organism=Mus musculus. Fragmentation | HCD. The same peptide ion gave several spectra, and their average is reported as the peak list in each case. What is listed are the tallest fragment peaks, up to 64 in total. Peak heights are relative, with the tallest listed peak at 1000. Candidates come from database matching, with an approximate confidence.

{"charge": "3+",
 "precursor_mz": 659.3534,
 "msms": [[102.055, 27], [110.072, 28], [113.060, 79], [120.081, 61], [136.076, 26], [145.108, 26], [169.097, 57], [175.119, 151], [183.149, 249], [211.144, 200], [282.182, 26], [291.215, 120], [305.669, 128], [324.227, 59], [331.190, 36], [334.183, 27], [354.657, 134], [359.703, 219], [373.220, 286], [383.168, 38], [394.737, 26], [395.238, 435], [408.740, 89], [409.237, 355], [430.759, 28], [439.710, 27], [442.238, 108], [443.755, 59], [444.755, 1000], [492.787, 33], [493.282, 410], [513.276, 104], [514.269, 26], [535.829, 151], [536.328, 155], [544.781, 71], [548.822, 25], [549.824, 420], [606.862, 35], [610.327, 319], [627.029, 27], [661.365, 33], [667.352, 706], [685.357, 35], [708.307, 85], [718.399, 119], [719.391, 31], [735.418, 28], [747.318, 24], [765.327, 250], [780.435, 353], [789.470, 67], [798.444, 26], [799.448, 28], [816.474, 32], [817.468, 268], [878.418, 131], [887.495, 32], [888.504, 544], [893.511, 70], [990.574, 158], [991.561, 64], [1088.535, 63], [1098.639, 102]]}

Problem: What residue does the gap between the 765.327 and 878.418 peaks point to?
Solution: Gap: 113.091 | Match: leucine or isoleucine (L/I) | Residue mass: 113.084

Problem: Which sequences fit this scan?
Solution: (+144.10)-DK(+144.10)EGVAPLLGPAS(+79.97)PTR
Probability: 98%

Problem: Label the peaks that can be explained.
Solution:
ion	m/z
b6(2+)	444.755
y7-98	667.352
b6	888.504
b8(2+)	549.824
b7(2+)	493.282
b5(2+)	409.237
y8-98	780.435
y6-98	610.327
y3	373.220
b5	817.468
y7	765.327
internal-PL-28	183.149
b4(2+)	359.703
internal-PL	211.144
y10-98	990.574
y1	175.119
y6(2+)	354.657
y8	878.418
y6-98(2+)	305.669
b4	718.399
y4-98	442.238
y5-98	513.276
b8	1098.639
y6	708.307
y10(2+)	544.781
y9-98	893.511
a5	789.470
y10-98 isotope	991.561
internal-PLL	324.227
internal-AP	169.097
y7(2+)	383.168
b3(2+)	331.190
b4 isotope	719.391
b5-18	799.448
y8(2+)	439.710
y7-98(2+)	334.183
immonium E	102.055
internal-APL	282.182
whole tag	145.108
y7-18	747.318

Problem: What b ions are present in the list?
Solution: b3, b4, b5, b6, b7 and b8.

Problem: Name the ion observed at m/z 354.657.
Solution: mz=354.657; ion=y6(2+); description=the last 6 residues (PASPTR), charge 2+

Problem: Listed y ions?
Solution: y1, y3, y6, y7, y8 and y10.